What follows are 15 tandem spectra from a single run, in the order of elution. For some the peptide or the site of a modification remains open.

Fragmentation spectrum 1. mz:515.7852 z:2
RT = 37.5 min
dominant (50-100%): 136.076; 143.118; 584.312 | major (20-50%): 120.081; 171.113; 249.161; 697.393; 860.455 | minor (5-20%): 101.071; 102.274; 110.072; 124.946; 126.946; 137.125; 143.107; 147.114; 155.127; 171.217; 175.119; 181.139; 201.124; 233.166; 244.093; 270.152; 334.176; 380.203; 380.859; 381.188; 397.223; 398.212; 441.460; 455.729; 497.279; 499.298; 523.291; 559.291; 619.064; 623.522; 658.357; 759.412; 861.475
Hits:
* AVYISVQDK[Label:13C(6)15N(2)] (99%)
Mods: a heavy SILAC label on K9
Precursor mass error: -2.7 ppm
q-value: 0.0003
Source protein: Protein PBDC1 (PBDC1, Q9BVG4)
Matched peaks:
m/z 155.127: y1
m/z 270.152: y2
m/z 398.212: y3
m/z 497.279: y4
m/z 584.312: y5
m/z 697.393: y6
m/z 860.455: y7
m/z 171.113: b2
m/z 334.176: b3
m/z 380.203: y3-H2O
m/z 381.188: y3-NH3
m/z 143.118: a2
m/z 201.124: internal-IS
m/z 244.093: internal-QD
m/z 101.071: Imm-Q
m/z 136.076: Imm-Y

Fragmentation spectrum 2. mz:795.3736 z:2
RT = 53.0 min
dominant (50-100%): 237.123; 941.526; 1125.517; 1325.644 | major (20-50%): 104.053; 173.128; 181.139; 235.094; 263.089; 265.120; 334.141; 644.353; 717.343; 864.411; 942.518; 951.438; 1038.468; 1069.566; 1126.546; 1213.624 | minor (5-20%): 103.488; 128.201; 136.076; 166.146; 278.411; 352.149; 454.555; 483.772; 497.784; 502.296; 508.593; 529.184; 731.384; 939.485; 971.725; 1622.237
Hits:
* TYSLSSSFSSSSSTR[Label:13C(6)] (99%)
Mods: a heavy SILAC label on R15
Precursor mass error: +0.9 ppm
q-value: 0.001
Source protein: Cyclin-T1 (CCNT1, O60563)
Matched peaks:
m/z 181.139: y1
m/z 717.343: y7
m/z 864.411: y8
m/z 951.438: y9
m/z 1038.468: y10
m/z 1125.517: y11
m/z 1325.644: y13
m/z 265.120: b2
m/z 352.149: b3
m/z 334.141: b3-H2O
m/z 237.123: a2
m/z 136.076: Imm-Y

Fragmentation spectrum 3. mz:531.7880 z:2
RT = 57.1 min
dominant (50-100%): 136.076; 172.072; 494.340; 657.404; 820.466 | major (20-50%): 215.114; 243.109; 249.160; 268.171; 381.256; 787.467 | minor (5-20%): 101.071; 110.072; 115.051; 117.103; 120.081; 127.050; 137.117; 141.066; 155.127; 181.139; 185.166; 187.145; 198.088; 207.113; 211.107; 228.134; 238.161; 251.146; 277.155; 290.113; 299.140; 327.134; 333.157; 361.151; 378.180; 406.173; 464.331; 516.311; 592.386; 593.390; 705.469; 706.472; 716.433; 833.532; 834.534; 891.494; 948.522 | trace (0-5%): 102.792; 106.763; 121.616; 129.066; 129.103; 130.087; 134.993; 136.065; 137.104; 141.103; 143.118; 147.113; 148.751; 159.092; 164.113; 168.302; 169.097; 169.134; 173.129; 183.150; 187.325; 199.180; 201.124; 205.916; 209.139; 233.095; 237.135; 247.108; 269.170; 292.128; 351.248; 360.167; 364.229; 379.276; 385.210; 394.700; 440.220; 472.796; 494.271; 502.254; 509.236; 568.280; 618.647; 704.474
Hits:
* GGGAYYLISR[Label:13C(6)] (99%)
Mods: a heavy SILAC label on R10
Precursor mass error: +1.2 ppm
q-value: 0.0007
Matched peaks:
m/z 181.139: y1
m/z 268.171: y2
m/z 381.256: y3
m/z 494.340: y4
m/z 657.404: y5
m/z 820.466: y6
m/z 948.522: y8
m/z 115.051: b2
m/z 172.072: b3
m/z 243.109: b4
m/z 406.173: b5
m/z 164.113: y1-NH3
m/z 251.146: y2-NH3
m/z 364.229: y3-NH3
m/z 494.271: y9-H2O^2+
m/z 215.114: a4
m/z 378.180: a5
m/z 101.071: internal-GA-CO
m/z 129.066: internal-GA
m/z 173.129: internal-IS-CO
m/z 201.124: internal-IS
m/z 249.160: internal-YL-CO
m/z 277.155: internal-YL
m/z 292.128: internal-GAY
m/z 299.140: internal-YY-CO
m/z 327.134: internal-YY
m/z 440.220: internal-YYL
m/z 136.076: Imm-Y

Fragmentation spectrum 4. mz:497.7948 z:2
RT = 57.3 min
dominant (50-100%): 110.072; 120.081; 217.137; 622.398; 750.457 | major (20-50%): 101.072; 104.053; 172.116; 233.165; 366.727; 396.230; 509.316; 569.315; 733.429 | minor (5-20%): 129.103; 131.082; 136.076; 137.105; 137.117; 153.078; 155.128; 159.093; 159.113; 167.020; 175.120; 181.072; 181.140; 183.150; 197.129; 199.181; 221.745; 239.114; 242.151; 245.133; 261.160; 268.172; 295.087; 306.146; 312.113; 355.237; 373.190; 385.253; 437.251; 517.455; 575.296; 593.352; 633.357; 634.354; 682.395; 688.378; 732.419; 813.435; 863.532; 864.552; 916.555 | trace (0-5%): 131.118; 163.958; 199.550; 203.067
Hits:
* MLQLIQSR[Label:13C(6)] (99%)
Mods: a heavy SILAC label on R8
Precursor mass error: +1.4 ppm
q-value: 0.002
Source protein: Endoplasmic reticulum-Golgi intermediate compartment protein 2 (ERGIC2, Q96RQ1)
Matched peaks:
m/z 181.140: y1
m/z 268.172: y2
m/z 396.230: y3
m/z 509.316: y4
m/z 622.398: y5
m/z 750.457: y6
m/z 863.532: y7
m/z 245.133: b2
m/z 373.190: b3
m/z 733.429: y6-NH3
m/z 366.727: y6-H2O^2+
m/z 217.137: a2
m/z 242.151: internal-LQ
m/z 355.237: internal-LQL
m/z 101.072: Imm-Q
m/z 104.053: Imm-M

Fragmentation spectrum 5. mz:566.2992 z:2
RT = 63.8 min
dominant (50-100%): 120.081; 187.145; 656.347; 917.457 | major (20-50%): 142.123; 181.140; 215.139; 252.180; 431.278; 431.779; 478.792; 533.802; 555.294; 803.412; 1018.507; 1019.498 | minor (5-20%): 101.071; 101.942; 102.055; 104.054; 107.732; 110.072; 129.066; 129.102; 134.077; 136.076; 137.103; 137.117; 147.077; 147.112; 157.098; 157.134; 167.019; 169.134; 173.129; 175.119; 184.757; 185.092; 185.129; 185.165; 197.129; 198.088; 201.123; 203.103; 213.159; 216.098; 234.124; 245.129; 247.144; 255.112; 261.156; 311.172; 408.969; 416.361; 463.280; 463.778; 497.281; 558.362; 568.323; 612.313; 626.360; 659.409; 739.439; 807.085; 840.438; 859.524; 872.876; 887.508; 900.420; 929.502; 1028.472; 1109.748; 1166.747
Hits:
* ITNFTTSWR[Label:13C(6)] (99%)
Mods: a heavy SILAC label on R9
Precursor mass error: +2.0 ppm
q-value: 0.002
Matched peaks:
m/z 181.140: y1
m/z 555.294: y4
m/z 656.347: y5
m/z 803.412: y6
m/z 917.457: y7
m/z 1018.507: y8
m/z 215.139: b2
m/z 197.129: b2-H2O
m/z 311.172: b3-H2O
m/z 187.145: a2
m/z 185.092: internal-TT-H2O
m/z 198.088: internal-TN-H2O
m/z 203.103: internal-TT
m/z 216.098: internal-TN
m/z 120.081: Imm-F

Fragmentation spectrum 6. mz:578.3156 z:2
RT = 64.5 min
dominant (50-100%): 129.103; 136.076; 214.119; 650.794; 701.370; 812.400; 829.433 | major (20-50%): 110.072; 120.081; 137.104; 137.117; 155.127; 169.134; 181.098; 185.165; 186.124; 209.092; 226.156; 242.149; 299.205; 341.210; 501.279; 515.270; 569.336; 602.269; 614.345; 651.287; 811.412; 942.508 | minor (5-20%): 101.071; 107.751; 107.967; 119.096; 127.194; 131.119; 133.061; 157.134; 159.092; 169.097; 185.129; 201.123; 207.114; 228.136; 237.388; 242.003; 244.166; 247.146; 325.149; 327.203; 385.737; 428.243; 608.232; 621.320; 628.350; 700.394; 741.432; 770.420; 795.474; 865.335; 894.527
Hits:
* GGVIQSVSSWK[Label:13C(6)15N(2)] (99%)
Mods: a heavy SILAC label on K11
Precursor mass error: -0.8 ppm
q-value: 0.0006
Source protein: Protein ARK2N (ARK2N, Q96B23)
Matched peaks:
m/z 155.127: y1
m/z 341.210: y2
m/z 428.243: y3
m/z 515.270: y4
m/z 614.345: y5
m/z 701.370: y6
m/z 829.433: y7
m/z 942.508: y8
m/z 214.119: b3
m/z 327.203: b4
m/z 137.117: y1-H2O
m/z 811.412: y7-H2O
m/z 812.400: y7-NH3
m/z 186.124: a3
m/z 101.071: Imm-Q
m/z 159.092: Imm-W

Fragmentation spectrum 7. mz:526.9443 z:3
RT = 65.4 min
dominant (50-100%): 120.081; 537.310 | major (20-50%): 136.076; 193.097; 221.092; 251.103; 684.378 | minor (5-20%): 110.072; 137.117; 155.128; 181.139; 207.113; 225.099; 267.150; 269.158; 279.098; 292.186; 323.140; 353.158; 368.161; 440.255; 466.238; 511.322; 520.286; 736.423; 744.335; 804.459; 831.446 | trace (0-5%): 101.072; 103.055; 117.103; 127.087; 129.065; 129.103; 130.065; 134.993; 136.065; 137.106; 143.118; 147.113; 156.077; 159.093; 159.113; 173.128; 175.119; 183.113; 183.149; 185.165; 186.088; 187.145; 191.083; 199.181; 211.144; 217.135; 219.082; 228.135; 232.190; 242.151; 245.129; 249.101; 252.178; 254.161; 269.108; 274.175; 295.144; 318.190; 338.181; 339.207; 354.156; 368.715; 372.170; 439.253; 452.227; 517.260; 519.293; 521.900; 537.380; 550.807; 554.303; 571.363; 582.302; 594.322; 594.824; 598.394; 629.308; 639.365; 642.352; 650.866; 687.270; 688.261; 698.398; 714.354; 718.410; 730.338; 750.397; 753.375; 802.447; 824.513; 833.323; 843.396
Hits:
* DYLSHQVPISFHK[Label:13C(6)15N(2)] (95%)
Mods: a heavy SILAC label on K13
Precursor mass error: +1.8 ppm
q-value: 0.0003
Source protein: Beta-1,3-glucosyltransferase (B3GLCT, Q6Y288)
Matched peaks:
m/z 155.128: y1
m/z 292.186: y2
m/z 439.253: y3
m/z 639.365: y5
m/z 736.423: y6
m/z 368.715: y6^2+
m/z 550.807: y9^2+
m/z 594.322: y10^2+
m/z 650.866: y11^2+
m/z 279.098: b2
m/z 744.335: b6
m/z 843.396: b7
m/z 137.117: y1-H2O
m/z 274.175: y2-H2O
m/z 718.410: y6-H2O
m/z 642.352: y11-NH3^2+
m/z 251.103: a2
m/z 338.181: internal-LSH
m/z 353.158: internal-SHQ
m/z 452.227: internal-SHQV
m/z 466.238: internal-LSHQ
m/z 582.302: internal-PISFH
m/z 101.072: Imm-Q
m/z 110.072: Imm-H
m/z 120.081: Imm-F
m/z 136.076: Imm-Y
m/z 594.824: y10^2+ M+1

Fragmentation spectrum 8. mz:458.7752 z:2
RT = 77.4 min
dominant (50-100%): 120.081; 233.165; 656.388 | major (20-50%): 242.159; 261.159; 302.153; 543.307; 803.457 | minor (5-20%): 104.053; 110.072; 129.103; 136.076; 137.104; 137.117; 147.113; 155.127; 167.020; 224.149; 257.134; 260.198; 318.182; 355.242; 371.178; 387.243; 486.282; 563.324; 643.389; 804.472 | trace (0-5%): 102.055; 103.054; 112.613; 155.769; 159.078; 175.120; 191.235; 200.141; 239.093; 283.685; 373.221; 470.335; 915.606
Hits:
* LFIGMISK[Label:13C(6)15N(2)] (99%)
Mods: a heavy SILAC label on K8
Precursor mass error: +1.7 ppm
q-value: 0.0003
Source protein: CUGBP Elav-like family member 1 (CELF1, Q92879)
Matched peaks:
m/z 155.127: y1
m/z 242.159: y2
m/z 355.242: y3
m/z 486.282: y4
m/z 543.307: y5
m/z 656.388: y6
m/z 803.457: y7
m/z 261.159: b2
m/z 137.117: y1-H2O
m/z 224.149: y2-H2O
m/z 233.165: a2
m/z 302.153: internal-IGM
m/z 318.182: internal-FIG
m/z 104.053: Imm-M
m/z 120.081: Imm-F

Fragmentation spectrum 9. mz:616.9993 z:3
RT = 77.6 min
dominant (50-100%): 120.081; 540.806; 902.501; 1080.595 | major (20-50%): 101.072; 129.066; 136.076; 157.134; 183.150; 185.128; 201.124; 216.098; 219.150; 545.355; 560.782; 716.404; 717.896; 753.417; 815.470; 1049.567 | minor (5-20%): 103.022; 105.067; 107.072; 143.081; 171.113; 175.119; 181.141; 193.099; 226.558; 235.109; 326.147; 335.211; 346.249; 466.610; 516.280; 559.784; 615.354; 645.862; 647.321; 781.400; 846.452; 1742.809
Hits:
* GASQASGPLPGPHFPLPGR[Label:13C(6)] (99%)
Mods: a heavy SILAC label on R19
Precursor mass error: +1.2 ppm
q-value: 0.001
Source protein: Thyroid receptor-interacting protein 6 (TRIP6, Q15654)
Matched peaks:
m/z 181.141: y1
m/z 335.211: y3
m/z 545.355: y5
m/z 1080.595: y10
m/z 540.806: y10^2+
m/z 645.862: y12^2+
m/z 717.896: y14^2+
m/z 753.417: y15^2+
m/z 129.066: b2
m/z 216.098: b3
m/z 326.147: b4-H2O
m/z 101.072: a2
m/z 120.081: Imm-F

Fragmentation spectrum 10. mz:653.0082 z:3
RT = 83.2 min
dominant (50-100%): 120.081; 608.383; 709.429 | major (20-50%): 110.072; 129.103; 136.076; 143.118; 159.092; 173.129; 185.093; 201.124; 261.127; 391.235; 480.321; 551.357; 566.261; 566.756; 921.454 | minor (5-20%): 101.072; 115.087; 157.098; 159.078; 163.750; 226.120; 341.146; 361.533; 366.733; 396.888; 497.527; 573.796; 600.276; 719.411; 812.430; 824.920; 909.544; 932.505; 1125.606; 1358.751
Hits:
* SPIYSHFSETVTGASVIR[Label:13C(6)] (90%)
Mods: a heavy SILAC label on R18
Precursor mass error: -1.0 ppm
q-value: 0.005
Source protein: ATP-binding cassette sub-family C member 3 (ABCC3, O15438)
Matched peaks:
m/z 480.321: y4
m/z 551.357: y5
m/z 608.383: y6
m/z 709.429: y7
m/z 909.544: y9
m/z 1125.606: y11
m/z 185.093: b2
m/z 566.261: b10-H2O^2+
m/z 157.098: a2
m/z 159.078: internal-TG
m/z 173.129: internal-TV-CO
m/z 201.124: internal-TV
m/z 110.072: Imm-H
m/z 120.081: Imm-F
m/z 136.076: Imm-Y

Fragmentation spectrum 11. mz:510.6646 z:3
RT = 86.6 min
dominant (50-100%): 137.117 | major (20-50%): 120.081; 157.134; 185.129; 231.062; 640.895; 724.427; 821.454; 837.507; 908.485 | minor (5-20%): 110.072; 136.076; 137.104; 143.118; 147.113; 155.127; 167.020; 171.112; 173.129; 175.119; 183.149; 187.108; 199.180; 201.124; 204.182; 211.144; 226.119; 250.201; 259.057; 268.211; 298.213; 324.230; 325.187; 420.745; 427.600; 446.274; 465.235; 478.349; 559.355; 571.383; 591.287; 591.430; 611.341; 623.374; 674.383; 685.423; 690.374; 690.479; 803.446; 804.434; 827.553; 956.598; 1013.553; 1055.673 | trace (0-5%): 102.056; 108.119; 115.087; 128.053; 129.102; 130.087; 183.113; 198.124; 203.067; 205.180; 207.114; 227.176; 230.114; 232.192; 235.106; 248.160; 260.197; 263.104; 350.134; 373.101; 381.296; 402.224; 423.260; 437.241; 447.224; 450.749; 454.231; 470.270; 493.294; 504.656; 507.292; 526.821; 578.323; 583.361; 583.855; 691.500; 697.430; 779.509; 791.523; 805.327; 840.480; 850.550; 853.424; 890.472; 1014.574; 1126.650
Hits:
* K[Label:13C(6)15N(2)]LPQVEHVLPLLK[Label:13C(6)15N(2)] (99%)
Mods: a heavy SILAC label on K1 and a heavy SILAC label on K13
Precursor mass error: +2.9 ppm
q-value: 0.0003
Source protein: Exosome RNA helicase MTR4 (MTREX, P42285)
Matched peaks:
m/z 155.127: y1
m/z 268.211: y2
m/z 381.296: y3
m/z 478.349: y4
m/z 591.430: y5
m/z 827.553: y7
m/z 956.598: y8
m/z 1055.673: y9
m/z 640.895: y11^2+
m/z 427.600: y11^3+
m/z 697.430: y12^2+
m/z 250.201: b2
m/z 840.480: b7
m/z 420.745: b7^2+
m/z 526.821: b9^2+
m/z 137.117: y1-H2O
m/z 583.361: y10-H2O^2+
m/z 583.855: y10-NH3^2+
m/z 232.192: b2-H2O
m/z 623.374: b11-NH3^2+
m/z 504.656: p-H2O^3+
m/z 102.056: Imm-E
m/z 110.072: Imm-H

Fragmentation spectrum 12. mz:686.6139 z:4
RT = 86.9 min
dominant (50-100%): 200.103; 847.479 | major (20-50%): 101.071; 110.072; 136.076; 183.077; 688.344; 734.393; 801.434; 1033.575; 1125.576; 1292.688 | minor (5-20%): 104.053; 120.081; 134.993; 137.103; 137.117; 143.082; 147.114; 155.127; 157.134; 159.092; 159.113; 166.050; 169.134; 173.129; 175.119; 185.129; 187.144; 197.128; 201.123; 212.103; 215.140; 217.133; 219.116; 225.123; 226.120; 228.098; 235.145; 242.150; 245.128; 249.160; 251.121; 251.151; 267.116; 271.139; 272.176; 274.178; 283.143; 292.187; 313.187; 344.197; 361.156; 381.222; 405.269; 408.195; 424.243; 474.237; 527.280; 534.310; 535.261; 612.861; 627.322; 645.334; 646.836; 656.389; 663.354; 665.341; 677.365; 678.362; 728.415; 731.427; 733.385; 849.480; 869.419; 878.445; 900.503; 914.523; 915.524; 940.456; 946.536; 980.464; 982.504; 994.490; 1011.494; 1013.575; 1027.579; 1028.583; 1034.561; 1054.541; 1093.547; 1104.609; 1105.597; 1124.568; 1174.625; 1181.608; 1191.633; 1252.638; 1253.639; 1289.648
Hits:
* AQIQQFHSQIAAQTSASVLAEELHK[Label:13C(6)15N(2)] (99%)
Mods: a heavy SILAC label on K25
Precursor mass error: +3.1 ppm
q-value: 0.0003
Source protein: Kinectin (KTN1, Q86UP2)
Matched peaks:
m/z 155.127: y1
m/z 292.187: y2
m/z 405.269: y3
m/z 534.310: y4
m/z 663.354: y5
m/z 734.393: y6
m/z 847.479: y7
m/z 424.243: y7^2+
m/z 946.536: y8
m/z 1033.575: y9
m/z 1104.609: y10
m/z 1191.633: y11
m/z 1292.688: y12
m/z 200.103: b2
m/z 313.187: b3
m/z 940.456: b8
m/z 1181.608: b10
m/z 1252.638: b11
m/z 137.117: y1-H2O
m/z 645.334: y5-H2O
m/z 1174.625: y11-NH3
m/z 183.077: b2-NH3
m/z 143.082: internal-AA
m/z 157.134: internal-IA-CO
m/z 185.129: internal-IA
m/z 242.150: internal-QI
m/z 251.151: internal-LH
m/z 271.139: internal-AAQ
m/z 101.071: Imm-Q
m/z 110.072: Imm-H
m/z 120.081: Imm-F
m/z 1253.639: b11 M+1

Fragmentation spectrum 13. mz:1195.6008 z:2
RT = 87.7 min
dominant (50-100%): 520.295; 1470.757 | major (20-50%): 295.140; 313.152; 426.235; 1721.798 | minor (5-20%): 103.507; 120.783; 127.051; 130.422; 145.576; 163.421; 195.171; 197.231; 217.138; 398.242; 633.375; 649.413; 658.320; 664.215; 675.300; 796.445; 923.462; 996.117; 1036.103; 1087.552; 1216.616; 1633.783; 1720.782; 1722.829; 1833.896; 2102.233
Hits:
* MIPSQISYPASQGAYYIPGQGR[Label:13C(6)] (90%)
Mods: a heavy SILAC label on R22
Precursor mass error: +1.6 ppm
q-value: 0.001
Source protein: Eukaryotic translation initiation factor 4 gamma 1 (EIF4G1, Q04637)
Matched peaks:
m/z 520.295: y5
m/z 633.375: y6
m/z 796.445: y7
m/z 1087.552: y10
m/z 1470.757: y14
m/z 1633.783: y15
m/z 1833.896: y17
m/z 217.138: a2
m/z 295.140: internal-PSQ-H2O
m/z 313.152: internal-PSQ
m/z 426.235: internal-IPSQ

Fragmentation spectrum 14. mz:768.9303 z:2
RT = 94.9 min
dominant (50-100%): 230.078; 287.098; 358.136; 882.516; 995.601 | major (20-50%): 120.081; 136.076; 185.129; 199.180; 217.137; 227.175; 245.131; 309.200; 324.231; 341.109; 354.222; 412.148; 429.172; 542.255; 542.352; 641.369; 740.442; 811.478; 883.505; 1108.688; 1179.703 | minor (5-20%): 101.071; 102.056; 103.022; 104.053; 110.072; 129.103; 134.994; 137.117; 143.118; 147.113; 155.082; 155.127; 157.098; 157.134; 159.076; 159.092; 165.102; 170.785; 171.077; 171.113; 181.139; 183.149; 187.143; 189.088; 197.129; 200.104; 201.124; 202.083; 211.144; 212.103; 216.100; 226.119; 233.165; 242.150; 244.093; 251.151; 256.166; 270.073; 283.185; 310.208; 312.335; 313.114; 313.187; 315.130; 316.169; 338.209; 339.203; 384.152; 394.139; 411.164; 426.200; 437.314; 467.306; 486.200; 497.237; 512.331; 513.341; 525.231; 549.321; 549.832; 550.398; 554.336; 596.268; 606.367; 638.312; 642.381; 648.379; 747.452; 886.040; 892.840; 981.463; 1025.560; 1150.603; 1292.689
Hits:
* NDGAAILAAVSSIAQK[Label:13C(6)15N(2)] (99%)
Mods: a heavy SILAC label on K16
Precursor mass error: +4.0 ppm
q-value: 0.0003
Source protein: NADH-ubiquinone oxidoreductase 75 kDa subunit, mitochondrial (NDUFS1, P28331)
Matched peaks:
m/z 155.127: y1
m/z 283.185: y2
m/z 354.222: y3
m/z 467.306: y4
m/z 554.336: y5
m/z 641.369: y6
m/z 740.442: y7
m/z 811.478: y8
m/z 882.516: y9
m/z 995.601: y10
m/z 1108.688: y11
m/z 1179.703: y12
m/z 230.078: b2
m/z 287.098: b3
m/z 358.136: b4
m/z 429.172: b5
m/z 542.255: b6
m/z 137.117: y1-H2O
m/z 270.073: b3-NH3
m/z 341.109: b4-NH3
m/z 411.164: b5-H2O
m/z 412.148: b5-NH3
m/z 525.231: b6-NH3
m/z 638.312: b7-NH3
m/z 202.083: a2
m/z 143.118: internal-AV-CO
m/z 157.134: internal-AI-CO
m/z 171.113: internal-AV
m/z 185.129: internal-AI
m/z 199.180: internal-IL-CO
m/z 200.104: internal-AQ
m/z 201.124: internal-SI
m/z 227.175: internal-IL
m/z 242.150: internal-AAV
m/z 244.093: internal-DGA
m/z 256.166: internal-AAI
m/z 313.187: internal-IAQ
m/z 315.130: internal-DGAA
m/z 101.071: Imm-Q

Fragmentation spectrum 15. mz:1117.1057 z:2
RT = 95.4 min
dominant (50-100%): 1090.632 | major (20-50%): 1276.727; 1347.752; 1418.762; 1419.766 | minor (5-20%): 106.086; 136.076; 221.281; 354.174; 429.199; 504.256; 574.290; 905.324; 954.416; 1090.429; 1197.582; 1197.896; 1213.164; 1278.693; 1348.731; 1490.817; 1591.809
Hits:
* LIDAETTAAAWPNVAAVSITGR[Label:13C(6)] (60%)
* something unlisted (40%)
Matched peaks:
m/z 1090.632: y11
m/z 1276.727: y12
m/z 1347.752: y13
m/z 1418.762: y14
m/z 429.199: internal-IDAE
m/z 1419.766: y14 M+1

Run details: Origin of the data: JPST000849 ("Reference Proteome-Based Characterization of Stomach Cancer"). Sample organism: Homo sapiens. The sample: strain: SNU-1; material: cells; health: stomach cancer; fraction: fraction 7. Digestion enzyme: trypsin. Acquired on Q Exactive with HCD.